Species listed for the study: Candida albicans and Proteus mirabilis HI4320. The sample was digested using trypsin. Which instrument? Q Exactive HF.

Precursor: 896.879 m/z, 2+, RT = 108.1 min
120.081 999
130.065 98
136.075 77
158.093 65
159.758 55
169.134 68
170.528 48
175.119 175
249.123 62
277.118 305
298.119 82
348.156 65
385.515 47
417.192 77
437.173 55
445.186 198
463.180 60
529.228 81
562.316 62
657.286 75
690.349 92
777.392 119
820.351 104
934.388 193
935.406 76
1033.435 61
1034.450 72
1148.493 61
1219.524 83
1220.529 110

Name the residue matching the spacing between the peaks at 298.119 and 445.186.
Here the gap is 147.067, a match for phenylalanine (F) with its residue mass of 147.068.

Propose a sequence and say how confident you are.
[Gln->pyro-Glu]-QWFEADVNYQC[Carbamidomethyl]GHR
Reliability: 99%
Other candidates: none

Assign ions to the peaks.
| m/z | ion |
|---|---|
| 120.081 | immonium F |
| 277.118 | FE internal |
| 445.186 | b3 |
| 934.388 | y7 |
| 175.119 | y1 |
| 1220.529 | y10+i |
| 820.351 | y6 |
| 1219.524 | y10 |
| 298.119 | b2 |
| 529.228 | y4 |
| 417.192 | a3 |
| 136.075 | immonium Y |
| 657.286 | y5 |
| 158.093 | y1-NH3 |
| 348.156 | FEA internal |
| 249.123 | FE-CO internal |
| 1148.493 | y9 |
| 463.180 | FEAD internal |